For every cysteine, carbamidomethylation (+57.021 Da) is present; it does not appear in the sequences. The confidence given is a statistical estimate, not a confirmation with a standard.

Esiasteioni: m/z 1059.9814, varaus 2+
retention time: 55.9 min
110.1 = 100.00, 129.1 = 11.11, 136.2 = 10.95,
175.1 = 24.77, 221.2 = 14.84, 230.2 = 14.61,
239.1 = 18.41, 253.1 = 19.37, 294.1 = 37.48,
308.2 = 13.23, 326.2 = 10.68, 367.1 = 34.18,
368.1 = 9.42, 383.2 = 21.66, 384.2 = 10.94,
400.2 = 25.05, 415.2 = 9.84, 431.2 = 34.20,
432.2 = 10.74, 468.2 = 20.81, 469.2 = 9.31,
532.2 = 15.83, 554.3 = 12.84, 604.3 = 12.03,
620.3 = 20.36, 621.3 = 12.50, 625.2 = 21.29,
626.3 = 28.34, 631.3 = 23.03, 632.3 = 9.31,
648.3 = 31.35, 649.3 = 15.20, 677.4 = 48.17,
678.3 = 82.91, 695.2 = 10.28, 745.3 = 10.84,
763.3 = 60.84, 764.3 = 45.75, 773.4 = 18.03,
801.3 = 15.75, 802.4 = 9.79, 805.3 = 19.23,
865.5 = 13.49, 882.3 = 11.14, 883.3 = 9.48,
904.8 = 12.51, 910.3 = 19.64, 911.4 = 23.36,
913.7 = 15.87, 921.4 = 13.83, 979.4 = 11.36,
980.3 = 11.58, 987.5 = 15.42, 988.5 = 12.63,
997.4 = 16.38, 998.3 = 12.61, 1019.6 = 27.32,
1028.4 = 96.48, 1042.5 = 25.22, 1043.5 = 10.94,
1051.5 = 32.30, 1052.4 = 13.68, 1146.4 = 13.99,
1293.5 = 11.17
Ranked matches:
1. (pyro)-QTLGQHDFSAGEGLYTHM(ox)K (prob. 0.99)
Theoretical neutral mass: 2117.9477 Da
Mass error: +0.3 ppm
Backbone bonds with an ion: 12 of 18
Residues whose order the peaks leave open: Q1-L3, Q5-H6, G11-E12, G13-L14, M18-K19
Ion assignments: 110.1 [H immonium]; 763.3 [b7]; 294.1 [y2]; 431.2 [y3]; 1051.5 [y9]; 648.3 [b6]; 631.3 [b6-NH3]; 383.2 [b4]; 620.3 [a6]; 910.3 [b8]; 997.4 [b9]; 532.2 [y4]; 649.3 [b6 M+1]; 1052.4 [y9 M+1]; 865.5 [y7]; 998.3 [b9 M+1]; 980.3 [b9-NH3]; 979.4 [b9-H2O]; 1293.5 [b13-H2O]; 129.1 [y1-H2O]; 745.3 [b7-H2O]; 432.2 [y3 M+1]; 326.2 [b3]; 695.2 [y5]; 632.3 [b6-NH3 M+1]

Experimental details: The biological source of the sample is Salmonella phage SPN3US. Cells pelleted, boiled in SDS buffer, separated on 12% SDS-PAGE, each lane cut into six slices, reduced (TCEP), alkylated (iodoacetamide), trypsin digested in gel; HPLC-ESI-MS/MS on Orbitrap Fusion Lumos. Sample details: material: cells; medium: M9CA medium with glucose. Digestion of the proteins employed trypsin. The peptides were measured on Orbitrap Fusion Lumos. Fragment m/z values are accurate only to about 0.5.